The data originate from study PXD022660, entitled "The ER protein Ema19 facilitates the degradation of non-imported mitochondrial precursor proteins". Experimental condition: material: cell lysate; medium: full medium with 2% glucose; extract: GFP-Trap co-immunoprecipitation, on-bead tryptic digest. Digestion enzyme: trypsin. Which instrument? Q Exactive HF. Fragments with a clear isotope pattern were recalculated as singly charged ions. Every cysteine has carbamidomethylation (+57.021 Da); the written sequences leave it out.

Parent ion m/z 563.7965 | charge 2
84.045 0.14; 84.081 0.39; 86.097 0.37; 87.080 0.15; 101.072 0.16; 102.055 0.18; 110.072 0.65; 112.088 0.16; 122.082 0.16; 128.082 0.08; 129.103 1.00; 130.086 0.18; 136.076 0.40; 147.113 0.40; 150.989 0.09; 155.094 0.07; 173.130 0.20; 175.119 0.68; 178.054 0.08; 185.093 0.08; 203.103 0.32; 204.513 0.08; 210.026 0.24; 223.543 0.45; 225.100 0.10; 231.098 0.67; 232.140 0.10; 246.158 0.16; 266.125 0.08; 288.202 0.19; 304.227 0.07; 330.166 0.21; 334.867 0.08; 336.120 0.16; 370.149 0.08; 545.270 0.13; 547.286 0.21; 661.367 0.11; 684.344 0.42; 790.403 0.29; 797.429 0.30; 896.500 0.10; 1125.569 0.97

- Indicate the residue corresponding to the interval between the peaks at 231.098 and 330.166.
  The step is 99.068; valine (V) has residue mass 99.068 and matches it.

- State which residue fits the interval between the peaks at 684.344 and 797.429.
  A residue mass of 113.084, that of leucine or isoleucine (L/I), matches the observed gap of 113.085.

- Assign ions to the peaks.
  147.11,y1 +K
547.29,y5
684.34,y6 +H
797.43,y7 +L
896.50,y8 +V
231.10,b2 +TE
330.17,b3 +V
129.10,y1-H2O
130.09,y1-NH3
203.10,a2
84.05,E-H2O immonium
84.08,K-NH3 immonium
86.10,L/I immonium
101.07,Q immonium
102.06,E immonium
110.07,H immonium

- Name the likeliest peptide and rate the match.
  TEVLHNGQTK
Certainty: confident

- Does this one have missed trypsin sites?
  The peptide contains none.

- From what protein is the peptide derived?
  PX domain-containing protein LEC1 (LEC1, Q06839, Saccharomyces cerevisiae), residues 366 to 375.

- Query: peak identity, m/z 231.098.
  m/z: 231.098 | Ion: b2 | Description: the first 2 residues (TE), charge 1+

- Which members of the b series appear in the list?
  b2 and b3.